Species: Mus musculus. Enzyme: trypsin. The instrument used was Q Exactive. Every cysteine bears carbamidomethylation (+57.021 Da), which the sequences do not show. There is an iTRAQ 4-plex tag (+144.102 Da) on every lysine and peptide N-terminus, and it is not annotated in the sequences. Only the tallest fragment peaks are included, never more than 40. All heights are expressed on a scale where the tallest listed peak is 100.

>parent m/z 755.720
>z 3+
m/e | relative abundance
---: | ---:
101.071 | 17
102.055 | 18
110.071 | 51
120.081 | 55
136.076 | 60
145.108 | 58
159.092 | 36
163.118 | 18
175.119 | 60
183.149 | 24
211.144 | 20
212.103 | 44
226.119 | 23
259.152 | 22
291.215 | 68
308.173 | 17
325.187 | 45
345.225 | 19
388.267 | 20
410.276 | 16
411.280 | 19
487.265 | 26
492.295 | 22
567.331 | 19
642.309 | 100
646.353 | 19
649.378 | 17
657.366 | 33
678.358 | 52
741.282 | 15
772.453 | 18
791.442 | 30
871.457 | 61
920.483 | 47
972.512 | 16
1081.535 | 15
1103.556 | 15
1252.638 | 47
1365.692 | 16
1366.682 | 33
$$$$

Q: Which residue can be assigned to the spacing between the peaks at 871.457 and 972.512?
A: A residue mass of 101.048, that of threonine (T), matches the observed gap of 101.055.

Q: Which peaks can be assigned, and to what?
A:
| m/z | ion |
|---|---|
| 101.071 | Imm-Q |
| 102.055 | Imm-E |
| 136.076 | Imm-Y |
| 145.108 | cleaved tag |
| 175.119 | y1 |
| 308.173 | b1 |
| 492.295 | b3 |
| 646.353 | y6 |
| 678.358 | b5 |
| 791.442 | b6 |
| 871.457 | y8 |
| 920.483 | b7 |
| 972.512 | y9 |
| 1103.556 | y10 |

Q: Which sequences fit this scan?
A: YLAGELELEMTPQGTLAER (0.99)

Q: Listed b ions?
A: b1, b3, b5, b6 and b7.